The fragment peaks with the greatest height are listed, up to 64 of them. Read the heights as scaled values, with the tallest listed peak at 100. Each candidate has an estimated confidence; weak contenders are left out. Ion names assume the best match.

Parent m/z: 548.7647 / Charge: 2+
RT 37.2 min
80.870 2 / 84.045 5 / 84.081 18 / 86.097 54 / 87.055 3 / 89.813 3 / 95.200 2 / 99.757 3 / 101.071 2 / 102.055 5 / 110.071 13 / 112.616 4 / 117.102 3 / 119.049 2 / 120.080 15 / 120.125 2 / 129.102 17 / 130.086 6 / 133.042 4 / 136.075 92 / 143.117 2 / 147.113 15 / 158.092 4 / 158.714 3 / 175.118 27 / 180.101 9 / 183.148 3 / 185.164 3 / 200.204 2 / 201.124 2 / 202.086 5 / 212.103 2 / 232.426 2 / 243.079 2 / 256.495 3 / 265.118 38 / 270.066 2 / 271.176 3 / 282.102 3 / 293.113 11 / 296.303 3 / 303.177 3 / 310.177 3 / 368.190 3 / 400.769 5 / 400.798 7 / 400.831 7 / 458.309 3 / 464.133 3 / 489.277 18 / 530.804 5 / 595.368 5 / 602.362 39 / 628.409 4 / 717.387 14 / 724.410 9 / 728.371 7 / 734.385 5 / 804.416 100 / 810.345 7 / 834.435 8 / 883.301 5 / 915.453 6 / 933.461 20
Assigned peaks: 84.05 = imm. E-H2O, 86.10 = imm. L/I, 87.06 = imm. N, 102.06 = imm. E, 136.08 = imm. Y, 158.09 = y1-NH3, 175.12 = y1, 201.12 = internal LS, 265.12 = a2, 271.18 = y2-NH3, 293.11 = b2, 489.28 = y4, 602.36 = y5, 717.39 = y6, 804.42 = y7, 915.45 = y8-H2O, 933.46 = y8
Shortlist:
1) YESDLSNLR (confidence 99%)
Modifications: none; Monoisotopic mass: 1095.5197 Da; Mass error: -4.4 ppm; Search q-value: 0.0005; Stretches of unproven order: S6-L8

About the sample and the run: The sample is from Schistosoma mansoni. Experimental condition: material: esophageal fragment of adult worm; time: adult, 45 days after mouse infection. The protein sample was treated with trypsin for digestion. Mass spectrometer used: Q Exactive HF.